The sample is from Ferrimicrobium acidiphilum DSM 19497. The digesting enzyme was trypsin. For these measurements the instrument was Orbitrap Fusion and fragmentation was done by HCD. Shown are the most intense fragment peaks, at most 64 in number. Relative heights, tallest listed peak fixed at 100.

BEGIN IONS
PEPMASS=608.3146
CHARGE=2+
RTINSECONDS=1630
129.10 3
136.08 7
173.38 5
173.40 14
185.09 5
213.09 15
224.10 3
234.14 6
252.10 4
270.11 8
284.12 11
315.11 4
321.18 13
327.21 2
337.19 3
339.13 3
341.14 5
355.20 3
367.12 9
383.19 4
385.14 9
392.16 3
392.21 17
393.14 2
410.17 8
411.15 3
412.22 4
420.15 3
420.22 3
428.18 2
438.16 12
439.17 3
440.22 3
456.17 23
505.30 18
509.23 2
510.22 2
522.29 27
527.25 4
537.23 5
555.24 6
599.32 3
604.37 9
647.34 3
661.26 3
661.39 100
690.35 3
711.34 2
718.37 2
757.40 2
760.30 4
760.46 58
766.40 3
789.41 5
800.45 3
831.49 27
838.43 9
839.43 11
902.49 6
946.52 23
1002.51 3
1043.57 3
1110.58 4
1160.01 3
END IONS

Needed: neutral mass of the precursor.
Taking the proton mass 1.00728 off the m/z and then multiplying by 2 gives 1214.615 Da.

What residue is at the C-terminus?
Lysine, K.

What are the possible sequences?
DGPDAVGVIASSK
Conf.: near certain

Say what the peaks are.
661.39 y7 | 760.46 y8 | 831.49 y9 | 522.29 y11^2 | 456.17 b5 | 946.52 y10 | 505.30 y5 | 392.21 y4 | 213.09 internal PD | 321.18 y3 | 438.16 b5-18 | 284.12 internal PDA | 367.12 b4-18 | 604.37 y6 | 385.14 b4 | 270.11 b3 | 234.14 y2 | 555.24 b6 | 185.09 internal PD-28 | 341.14 internal GPDA | 537.23 b6-18 | 252.10 b3-18 | 383.19 internal PDAV | 527.25 a6 | 1043.57 y11 | 129.10 y1-18 | 711.34 b8 | 428.18 a5

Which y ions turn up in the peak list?
y2, y3, y4, y5, y6, y7, y8, y9, y10 and y11.

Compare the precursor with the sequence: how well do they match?
The calculated m/z comes out at 608.3144, for an error of +0.3 ppm.